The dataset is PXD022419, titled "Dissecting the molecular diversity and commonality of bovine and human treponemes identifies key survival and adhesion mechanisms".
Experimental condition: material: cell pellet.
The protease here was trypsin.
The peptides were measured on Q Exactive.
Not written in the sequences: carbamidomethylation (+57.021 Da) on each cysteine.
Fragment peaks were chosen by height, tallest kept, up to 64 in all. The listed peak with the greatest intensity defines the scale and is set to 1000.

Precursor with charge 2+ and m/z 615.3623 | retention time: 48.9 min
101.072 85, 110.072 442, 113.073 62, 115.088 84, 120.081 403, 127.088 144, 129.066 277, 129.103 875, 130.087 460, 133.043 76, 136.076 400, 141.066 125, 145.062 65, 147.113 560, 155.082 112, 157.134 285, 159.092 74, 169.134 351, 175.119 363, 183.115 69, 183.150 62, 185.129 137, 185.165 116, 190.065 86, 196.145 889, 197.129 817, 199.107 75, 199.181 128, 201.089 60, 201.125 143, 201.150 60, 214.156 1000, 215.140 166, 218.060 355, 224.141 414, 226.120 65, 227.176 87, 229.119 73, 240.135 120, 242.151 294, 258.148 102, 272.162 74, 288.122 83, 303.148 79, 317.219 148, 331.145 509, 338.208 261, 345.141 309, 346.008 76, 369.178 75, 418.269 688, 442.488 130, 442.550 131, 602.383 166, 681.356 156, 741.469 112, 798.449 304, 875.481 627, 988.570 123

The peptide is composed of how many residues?
The peptide has 12 residues.

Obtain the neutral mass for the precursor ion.
By the relation M = (m/z − 1.00728) × 2, M is 1228.710 Da.

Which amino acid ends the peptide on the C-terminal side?
K = lysine.

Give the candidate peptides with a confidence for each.
1. QLLGSEAITGIK | 0.99

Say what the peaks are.
m/z 147.11: y1
m/z 317.22: y3
m/z 418.27: y4
m/z 602.38: y6
m/z 875.48: y9
m/z 988.57: y10
m/z 242.15: b2
m/z 129.10: y1-H2O
m/z 130.09: y1-NH3
m/z 224.14: b2-H2O
m/z 338.21: b3-NH3
m/z 681.36: b7-H2O
m/z 101.07: a1
m/z 214.16: a2
m/z 240.14: int. LGS-H2O
m/z 258.15: int. LGS
m/z 272.16: int. ITG
m/z 288.12: int. SEA
m/z 345.14: int. GSEA

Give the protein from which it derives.
Threonine/serine exporter family protein (FUT82_14035, A0A0B7GXK3, Treponema phagedenis), residues 94 to 105.

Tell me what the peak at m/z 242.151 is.
The peak at m/z 242.151 is b2: the first 2 residues (QL), charge 1+.